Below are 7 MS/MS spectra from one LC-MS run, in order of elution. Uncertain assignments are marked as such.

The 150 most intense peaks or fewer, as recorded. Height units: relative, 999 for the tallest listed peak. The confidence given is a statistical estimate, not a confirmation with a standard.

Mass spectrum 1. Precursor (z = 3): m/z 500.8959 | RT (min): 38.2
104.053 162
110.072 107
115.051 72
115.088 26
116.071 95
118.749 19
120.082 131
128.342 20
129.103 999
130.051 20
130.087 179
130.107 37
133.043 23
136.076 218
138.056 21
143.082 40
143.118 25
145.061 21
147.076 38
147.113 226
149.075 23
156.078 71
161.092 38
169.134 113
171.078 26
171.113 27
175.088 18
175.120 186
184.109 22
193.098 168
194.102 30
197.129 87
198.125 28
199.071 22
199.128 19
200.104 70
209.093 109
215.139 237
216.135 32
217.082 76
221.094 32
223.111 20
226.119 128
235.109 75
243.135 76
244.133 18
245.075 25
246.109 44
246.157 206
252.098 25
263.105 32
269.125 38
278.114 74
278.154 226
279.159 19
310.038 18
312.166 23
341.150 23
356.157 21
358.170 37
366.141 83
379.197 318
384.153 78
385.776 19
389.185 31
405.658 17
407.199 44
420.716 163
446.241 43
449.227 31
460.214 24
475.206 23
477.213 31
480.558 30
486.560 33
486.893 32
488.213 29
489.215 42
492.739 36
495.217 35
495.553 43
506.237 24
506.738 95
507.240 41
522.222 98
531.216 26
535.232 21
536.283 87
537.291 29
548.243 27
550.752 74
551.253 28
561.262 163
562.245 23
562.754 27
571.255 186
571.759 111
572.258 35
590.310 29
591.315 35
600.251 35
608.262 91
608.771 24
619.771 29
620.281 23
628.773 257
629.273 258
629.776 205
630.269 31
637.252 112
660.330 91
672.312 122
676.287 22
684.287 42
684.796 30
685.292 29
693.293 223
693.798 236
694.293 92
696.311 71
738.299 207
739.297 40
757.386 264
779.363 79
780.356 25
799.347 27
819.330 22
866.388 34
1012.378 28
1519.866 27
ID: LEDEGRYTC[+57.0215]EAR as its M+2 isotope (prob. 99%)
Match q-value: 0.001 | From protein: Uncharacterized protein (NEMVEDRAFT_v1g241557, A7RYG4) | Observed mass: 1499.666 Da (M+2 peak) | Order not shown by the fragments: G5-R6, Y7-T8, C9-E10
Peak assignments: 629.273 [y_10++ iso1], 628.773 [y_10++], 215.139 [a_2], 693.798 [y_11++ iso1], 693.293 [y_11++], 136.076 [Y immonium], 246.157 [y_2], 629.776 [y_10++ iso2], 175.120 [y_1], 571.255 [y_9++], 571.759 [y_9++ iso1], 506.738 [y_8++], 243.135 [b_2], 684.287 [y_11-H2O++], 507.240 [y_8++ iso1], 358.170 [y_3-NH3], 572.258 [y_9++ iso2], 619.771 [y_10-H2O++], 799.347 [y_6], 506.237 [EGRY internal], 133.043 [C(cam) immonium], 535.232 [y_4]

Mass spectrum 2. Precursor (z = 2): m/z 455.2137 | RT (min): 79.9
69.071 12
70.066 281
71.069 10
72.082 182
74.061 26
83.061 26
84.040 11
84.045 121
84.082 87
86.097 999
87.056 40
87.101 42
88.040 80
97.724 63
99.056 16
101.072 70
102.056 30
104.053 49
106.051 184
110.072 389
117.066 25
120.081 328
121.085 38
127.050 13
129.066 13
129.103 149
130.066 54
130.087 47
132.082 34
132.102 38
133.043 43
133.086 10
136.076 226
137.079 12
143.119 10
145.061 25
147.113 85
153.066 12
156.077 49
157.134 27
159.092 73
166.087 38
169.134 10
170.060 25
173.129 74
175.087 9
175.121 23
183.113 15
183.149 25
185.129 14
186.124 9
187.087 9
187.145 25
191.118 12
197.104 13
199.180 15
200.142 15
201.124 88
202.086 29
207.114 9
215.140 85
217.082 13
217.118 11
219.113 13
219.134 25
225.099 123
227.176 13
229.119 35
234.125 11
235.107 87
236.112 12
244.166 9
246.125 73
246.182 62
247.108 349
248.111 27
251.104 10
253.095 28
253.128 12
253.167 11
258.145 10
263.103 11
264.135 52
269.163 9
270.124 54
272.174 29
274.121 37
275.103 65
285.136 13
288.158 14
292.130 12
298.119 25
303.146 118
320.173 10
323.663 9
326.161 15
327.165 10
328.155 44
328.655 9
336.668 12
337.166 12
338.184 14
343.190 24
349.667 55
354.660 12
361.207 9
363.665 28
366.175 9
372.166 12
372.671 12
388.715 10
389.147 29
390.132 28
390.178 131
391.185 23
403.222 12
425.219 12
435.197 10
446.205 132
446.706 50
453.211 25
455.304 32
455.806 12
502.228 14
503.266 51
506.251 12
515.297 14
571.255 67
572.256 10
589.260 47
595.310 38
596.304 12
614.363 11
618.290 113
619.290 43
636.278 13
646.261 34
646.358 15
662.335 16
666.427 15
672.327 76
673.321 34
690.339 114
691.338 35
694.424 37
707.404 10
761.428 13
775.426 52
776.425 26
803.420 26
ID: QYDLSHF (prob. 90%)
Error: +11.0 ppm | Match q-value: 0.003 | From protein: Acyl-CoA synthetase short-chain family member 3, mitochondrial (NEMVEDRAFT_v1g158601, A7RH51) | Observed mass: 908.413 Da | Order not shown by the fragments: Q1-Y2
Peak assignments: 86.097 [L/I immonium], 110.072 [H immonium], 120.081 [F immonium], 136.076 [Y immonium], 446.205 [p-H2O++], 390.178 [y_3], 225.099 [SH internal], 84.045 [Q-NH3 immonium], 303.146 [y_2], 618.290 [y_5], 201.124 [LS internal], 88.040 [D immonium], 173.129 [LS-CO internal], 101.072 [a_1], 275.103 [b_2-NH3], 264.135 [a_2], 503.266 [y_4], 446.706 [p-H2O++ iso1], 589.260 [b_5-H2O], 619.290 [y_5 iso1], 87.101 [L/I immonium iso1], 121.085 [F immonium iso1], 166.087 [y_1], 274.121 [b_2-H2O], 229.119 [DL internal], 389.147 [b_3-H2O], 363.665 [b_6-H2O++], 390.132 [b_3-NH3], 453.211 [DLSH internal], 391.185 [y_3 iso1], 183.113 [LS-H2O internal], 338.184 [LSH internal], 502.228 [b_4-H2O], 285.136 [y_2-H2O], 197.104 [SH-CO internal], 292.130 [b_2], 372.166 [y_3-H2O], 137.079 [Y immonium iso1], 320.173 [LSH-H2O internal]

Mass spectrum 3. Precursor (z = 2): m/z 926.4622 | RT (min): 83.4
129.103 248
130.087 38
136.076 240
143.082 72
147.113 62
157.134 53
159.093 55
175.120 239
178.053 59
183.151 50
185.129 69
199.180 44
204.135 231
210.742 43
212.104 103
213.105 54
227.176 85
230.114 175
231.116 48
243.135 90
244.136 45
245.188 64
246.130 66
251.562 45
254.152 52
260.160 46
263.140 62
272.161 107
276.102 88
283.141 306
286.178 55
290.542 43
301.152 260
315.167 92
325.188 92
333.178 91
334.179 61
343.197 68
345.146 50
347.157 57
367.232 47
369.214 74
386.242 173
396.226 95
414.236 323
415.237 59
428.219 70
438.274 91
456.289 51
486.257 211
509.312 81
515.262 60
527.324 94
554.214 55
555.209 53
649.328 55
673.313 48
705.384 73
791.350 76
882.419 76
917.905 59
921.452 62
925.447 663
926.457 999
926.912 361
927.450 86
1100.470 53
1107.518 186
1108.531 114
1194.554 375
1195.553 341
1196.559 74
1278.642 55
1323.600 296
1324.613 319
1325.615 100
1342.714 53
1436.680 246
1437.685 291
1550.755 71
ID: AASALLESGETDSTALEGK as its M+2 isotope (prob. 99%)
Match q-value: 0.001 | Observed mass: 1850.910 Da (M+2 peak) | Order not shown by the fragments: G9-E10, T11-D12, S13-L16
Peak assignments: 1194.554 [y_12], 1195.553 [y_12 iso1], 414.236 [b_5], 1324.613 [y_13 iso1], 283.141 [b_4-H2O], 1323.600 [y_13], 1437.685 [y_14 iso1], 301.152 [b_4], 129.103 [y_1-H2O], 1436.680 [y_14], 204.135 [y_2], 1107.518 [y_11], 230.114 [b_3], 386.242 [a_5], 272.161 [SAL internal], 212.104 [b_3-H2O], 1325.615 [y_13 iso2], 396.226 [b_5-H2O], 527.324 [b_6], 315.167 [y_3-H2O], 333.178 [y_3], 243.135 [LE internal], 227.176 [LL internal], 509.312 [b_6-H2O], 1196.559 [y_12 iso2], 705.384 [y_7], 143.082 [b_2], 185.129 [AL internal], 343.197 [ASAL internal], 147.113 [y_1], 921.452 [y_9], 415.237 [b_5 iso1], 286.178 [TAL internal], 157.134 [AL-CO internal], 254.152 [SAL-H2O internal], 231.116 [b_3 iso1], 199.180 [LL-CO internal], 130.087 [y_1-NH3]

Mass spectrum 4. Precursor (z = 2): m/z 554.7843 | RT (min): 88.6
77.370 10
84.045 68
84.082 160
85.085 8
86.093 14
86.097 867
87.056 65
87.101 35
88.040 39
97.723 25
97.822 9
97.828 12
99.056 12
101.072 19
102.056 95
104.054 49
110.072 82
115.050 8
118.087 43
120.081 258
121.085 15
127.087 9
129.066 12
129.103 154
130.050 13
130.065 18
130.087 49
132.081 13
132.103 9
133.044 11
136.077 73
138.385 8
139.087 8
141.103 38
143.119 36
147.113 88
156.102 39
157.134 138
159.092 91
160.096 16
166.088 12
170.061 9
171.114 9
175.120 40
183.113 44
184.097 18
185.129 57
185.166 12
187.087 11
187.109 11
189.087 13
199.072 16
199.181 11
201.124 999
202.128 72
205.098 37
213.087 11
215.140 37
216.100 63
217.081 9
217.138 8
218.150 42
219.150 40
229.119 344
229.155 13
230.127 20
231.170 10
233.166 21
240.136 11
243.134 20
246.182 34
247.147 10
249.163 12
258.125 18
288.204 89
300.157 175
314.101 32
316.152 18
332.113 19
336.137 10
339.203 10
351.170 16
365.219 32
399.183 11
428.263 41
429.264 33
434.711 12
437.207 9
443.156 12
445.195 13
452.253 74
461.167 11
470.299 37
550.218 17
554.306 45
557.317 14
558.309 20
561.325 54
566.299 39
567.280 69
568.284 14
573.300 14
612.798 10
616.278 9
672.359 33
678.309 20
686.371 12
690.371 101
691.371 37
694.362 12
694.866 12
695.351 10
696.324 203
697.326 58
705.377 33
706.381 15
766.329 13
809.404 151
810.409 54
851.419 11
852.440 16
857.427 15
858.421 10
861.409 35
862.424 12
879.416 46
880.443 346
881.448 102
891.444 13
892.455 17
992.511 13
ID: DIAIEDSFAK (prob. 99%)
Error: +8.3 ppm | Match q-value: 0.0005 | From protein: Alpha actinin (NEMVEDRAFT_v1g206855, A7S4X0) | Observed mass: 1107.554 Da | Order not shown by the fragments: D1-I2
Peak assignments: 201.124 [a_2], 86.097 [L/I immonium], 880.443 [y_8], 229.119 [b_2], 120.081 [F immonium], 696.324 [y_6], 300.157 [b_3], 84.082 [K-NH3 immonium], 129.103 [y_1-H2O], 809.404 [y_7], 157.134 [IA-CO internal], 881.448 [y_8 iso1], 102.056 [E immonium], 147.113 [y_1], 452.253 [y_4], 202.128 [a_2 iso1], 567.280 [y_5], 84.045 [E-H2O immonium], 697.326 [y_6 iso1], 185.129 [IA internal], 810.409 [y_7 iso1], 130.087 [y_1-NH3], 218.150 [y_2], 88.040 [a_1], 215.140 [IE-CO internal], 87.101 [L/I immonium iso1], 365.219 [y_3], 678.309 [y_6-H2O], 243.134 [IE internal], 121.085 [F immonium iso1], 568.284 [y_5 iso1], 445.195 [IEDS internal], 85.085 [K-NH3 immonium iso1]

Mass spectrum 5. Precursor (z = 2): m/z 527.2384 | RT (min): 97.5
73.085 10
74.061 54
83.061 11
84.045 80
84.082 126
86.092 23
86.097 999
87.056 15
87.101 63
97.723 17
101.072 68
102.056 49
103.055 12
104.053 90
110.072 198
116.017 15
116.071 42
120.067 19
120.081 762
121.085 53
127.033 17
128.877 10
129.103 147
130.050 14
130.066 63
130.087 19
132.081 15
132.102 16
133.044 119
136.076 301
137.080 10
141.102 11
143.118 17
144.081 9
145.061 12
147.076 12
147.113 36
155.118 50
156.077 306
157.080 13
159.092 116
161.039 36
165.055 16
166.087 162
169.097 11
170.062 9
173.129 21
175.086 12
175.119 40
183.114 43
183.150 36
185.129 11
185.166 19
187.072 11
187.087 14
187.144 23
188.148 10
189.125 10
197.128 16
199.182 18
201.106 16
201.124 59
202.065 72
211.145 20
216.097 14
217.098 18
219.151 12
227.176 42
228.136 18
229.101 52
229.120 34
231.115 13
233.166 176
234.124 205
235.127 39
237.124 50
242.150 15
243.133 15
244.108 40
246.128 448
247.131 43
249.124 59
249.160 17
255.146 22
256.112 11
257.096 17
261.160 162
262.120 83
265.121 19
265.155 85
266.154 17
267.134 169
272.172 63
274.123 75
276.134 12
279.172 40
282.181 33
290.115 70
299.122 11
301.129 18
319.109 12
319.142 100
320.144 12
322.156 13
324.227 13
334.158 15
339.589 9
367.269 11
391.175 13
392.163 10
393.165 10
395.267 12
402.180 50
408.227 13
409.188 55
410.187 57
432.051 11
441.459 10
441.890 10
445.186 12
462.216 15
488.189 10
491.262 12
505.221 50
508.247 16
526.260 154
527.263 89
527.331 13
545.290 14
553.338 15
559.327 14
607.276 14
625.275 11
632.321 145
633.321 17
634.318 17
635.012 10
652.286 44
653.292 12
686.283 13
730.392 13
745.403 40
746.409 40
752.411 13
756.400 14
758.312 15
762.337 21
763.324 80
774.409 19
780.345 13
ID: C[+57.0215]LQFWYH (prob. 55%)
Observed mass: 1052.462 Da
Peak assignments: 86.097 [L/I immonium], 120.081 [F immonium], 246.128 [a_2], 156.077 [y_1], 136.076 [Y immonium], 110.072 [H immonium], 133.044 [a_1], 159.092 [W immonium], 319.142 [y_2], 763.324 [y_5-NH3], 84.045 [Q-NH3 immonium], 274.123 [b_2], 101.072 [Q immonium], 87.101 [L/I immonium iso1], 121.085 [F immonium iso1], 402.180 [b_3], 505.221 [y_3], 652.286 [y_4], 247.131 [a_2 iso1], 301.129 [y_2-H2O], 462.216 [QFW internal], 242.150 [LQ internal], 334.158 [FW internal], 780.345 [y_5], 157.080 [y_1 iso1], 653.292 [y_4 iso1], 276.134 [QF internal], 320.144 [y_2 iso1], 256.112 [b_2-H2O], 625.275 [QFWY internal], 137.080 [Y immonium iso1]

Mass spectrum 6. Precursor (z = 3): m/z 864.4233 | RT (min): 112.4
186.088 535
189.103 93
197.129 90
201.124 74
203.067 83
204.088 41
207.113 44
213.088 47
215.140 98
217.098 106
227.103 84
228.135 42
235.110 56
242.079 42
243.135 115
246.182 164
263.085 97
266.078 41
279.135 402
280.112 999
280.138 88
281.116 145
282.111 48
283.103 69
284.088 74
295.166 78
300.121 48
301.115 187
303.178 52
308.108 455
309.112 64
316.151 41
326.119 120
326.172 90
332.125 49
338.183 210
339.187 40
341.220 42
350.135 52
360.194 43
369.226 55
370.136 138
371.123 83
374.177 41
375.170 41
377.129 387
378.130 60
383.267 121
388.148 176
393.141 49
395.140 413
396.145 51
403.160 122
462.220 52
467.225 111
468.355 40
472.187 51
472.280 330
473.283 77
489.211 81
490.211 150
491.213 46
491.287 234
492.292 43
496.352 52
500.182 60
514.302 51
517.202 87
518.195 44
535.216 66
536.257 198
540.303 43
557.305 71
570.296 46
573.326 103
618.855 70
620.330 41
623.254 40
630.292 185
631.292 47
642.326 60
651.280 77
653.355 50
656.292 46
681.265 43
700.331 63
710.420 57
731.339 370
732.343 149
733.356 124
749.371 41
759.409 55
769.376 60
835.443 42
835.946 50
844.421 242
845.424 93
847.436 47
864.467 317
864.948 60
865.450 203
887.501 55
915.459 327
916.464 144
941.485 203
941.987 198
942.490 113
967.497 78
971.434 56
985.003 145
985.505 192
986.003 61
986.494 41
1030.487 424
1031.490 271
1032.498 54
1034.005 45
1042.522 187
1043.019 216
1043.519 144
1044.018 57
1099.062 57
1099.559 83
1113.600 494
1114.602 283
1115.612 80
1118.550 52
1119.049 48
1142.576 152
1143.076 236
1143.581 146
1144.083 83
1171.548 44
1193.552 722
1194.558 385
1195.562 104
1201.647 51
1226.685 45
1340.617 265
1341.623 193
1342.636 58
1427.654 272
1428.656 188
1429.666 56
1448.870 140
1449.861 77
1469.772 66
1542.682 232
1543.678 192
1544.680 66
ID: C[+57.0215]FSIDSPDSLENIPEKWTPEVK (prob. 99%)
Error: +8.5 ppm | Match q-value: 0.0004 | From protein: Uncharacterized protein (NEMVEDRAFT_v1g243859, A7S9Y5) | Observed mass: 2590.248 Da | Order not shown by the fragments: C1-F2, P7-D8, S9-L10, E11-N12, P14-E15, P19-E20, V21-K22
Peak assignments: 280.112 [a_2], 1113.600 [y_9], 308.108 [b_2], 395.140 [b_3], 377.129 [b_3-H2O], 472.280 [y_4], 1114.602 [y_9 iso1], 1143.076 [y_20++ iso1], 1043.019 [y_18++ iso1], 941.485 [y_16++], 941.987 [y_16++ iso1], 985.505 [y_17++ iso1], 1042.522 [y_18++], 246.182 [y_2], 1142.576 [y_20++], 490.211 [b_4-H2O], 1143.581 [y_20++ iso2], 985.003 [y_17++], 281.116 [a_2 iso1], 1043.519 [y_18++ iso2], 942.490 [y_16++ iso2], 573.326 [y_5], 326.172 [PEV internal], 1144.083 [y_20++ iso3], 1099.559 [y_19++ iso1], 1115.612 [y_9 iso2], 473.283 [y_4 iso1], 557.305 [y_9++], 1469.772 [y_12], 309.112 [b_2 iso1], 986.003 [y_17++ iso2], 642.326 [PEKWT internal], 378.130 [b_3-H2O iso1], 1099.062 [y_19++], 1044.018 [y_18++ iso3], 887.501 [y_7], 759.409 [y_6], 396.145 [b_3 iso1], 835.946 [y_14++ iso1], 282.111 [DSP-H2O internal], 300.121 [DSP internal], 491.213 [b_4-H2O iso1], 656.292 [PDSLEN internal], 1226.685 [y_10], 1034.005 [y_18-NH3++], 835.443 [y_14++], 316.151 [SID internal], 623.254 [b_5]

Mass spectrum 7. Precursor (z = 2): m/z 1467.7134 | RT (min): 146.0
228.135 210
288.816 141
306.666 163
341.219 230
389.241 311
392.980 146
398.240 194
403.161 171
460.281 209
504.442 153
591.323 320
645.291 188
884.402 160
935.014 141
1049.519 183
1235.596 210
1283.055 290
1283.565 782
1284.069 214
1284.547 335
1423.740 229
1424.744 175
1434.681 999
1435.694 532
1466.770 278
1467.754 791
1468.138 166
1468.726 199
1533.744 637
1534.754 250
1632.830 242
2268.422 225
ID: GGIIMDVTNAEEAVVAENAGAC[+57.0215]AVMALEK as its M+1 isotope (prob. 55%); or GGIIMDVTN[+0.9840]AEEAVVAENAGAC[+57.0215]AVMALEK (prob. 35%)
From protein: pyridoxal 5'-phosphate synthase (glutamine hydrolyzing) (NEMVEDRAFT_v1g194582, A7SXL5) | Observed mass: 2933.412 Da (M+1 peak)
Peak assignments, taking the likeliest candidate: 1434.681 [y_14], 1533.744 [y_15], 1435.694 [y_14 iso1], 591.323 [y_5], 389.241 [y_3], 1534.754 [y_15 iso1], 1632.830 [y_16], 341.219 [b_4], 228.135 [b_3], 460.281 [y_4], 1049.519 [y_10]

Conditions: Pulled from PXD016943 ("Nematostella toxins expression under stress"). Organism: Nematostella vectensis. Sample details: material: whole polyps (3 females pooled); strain: North Carolina population; treatment: control (20 °C, normal conditions). Digestion was done with trypsin. Precursors were fragmented using HCD; instrument: Q Exactive.